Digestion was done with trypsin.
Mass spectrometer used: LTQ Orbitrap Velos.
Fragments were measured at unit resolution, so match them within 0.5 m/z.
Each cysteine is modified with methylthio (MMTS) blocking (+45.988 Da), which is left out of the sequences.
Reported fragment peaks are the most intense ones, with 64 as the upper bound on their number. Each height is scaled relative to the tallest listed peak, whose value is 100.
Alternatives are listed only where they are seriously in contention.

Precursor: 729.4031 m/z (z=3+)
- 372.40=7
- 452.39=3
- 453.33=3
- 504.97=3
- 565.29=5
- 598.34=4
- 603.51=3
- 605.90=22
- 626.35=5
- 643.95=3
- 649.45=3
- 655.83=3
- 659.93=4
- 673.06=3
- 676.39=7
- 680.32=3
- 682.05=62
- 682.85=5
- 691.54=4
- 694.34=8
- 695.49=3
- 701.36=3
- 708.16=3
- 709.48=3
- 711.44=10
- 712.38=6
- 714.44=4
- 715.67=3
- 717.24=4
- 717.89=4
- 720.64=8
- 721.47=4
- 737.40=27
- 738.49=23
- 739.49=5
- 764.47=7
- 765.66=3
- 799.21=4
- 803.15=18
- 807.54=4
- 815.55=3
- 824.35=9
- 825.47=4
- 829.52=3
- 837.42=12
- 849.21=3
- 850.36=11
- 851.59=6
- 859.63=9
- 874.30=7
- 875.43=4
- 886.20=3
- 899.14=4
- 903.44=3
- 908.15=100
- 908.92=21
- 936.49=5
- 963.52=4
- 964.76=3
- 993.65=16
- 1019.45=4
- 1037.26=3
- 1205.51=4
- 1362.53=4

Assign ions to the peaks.
| m/z | ion |
|---|---|
| 737.40 | y6 |
| 850.36 | y7 +L |
| 963.52 | y8 +I |
| 682.05 | y13++ |
| 803.15 | y15++ +EI |
| 859.63 | y16++ +L |
| 908.15 | y17++ +P |
| 605.90 | y17+++ |
| 993.65 | y19++ +GN |
| 1037.26 | y20++ +S |
| 711.44 | b7 |
| 824.35 | b8 +I |
| 565.29 | b6-NH3 |
| 694.34 | b7-NH3 |
| 903.44 | b9-H2O |
| 695.49 | b7-NH3 M+1 |
| 712.38 | b7 M+1 |
| 825.47 | b8 M+1 |

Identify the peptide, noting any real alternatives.
LSGNPLEIPASGSILPHQLSR - 0.99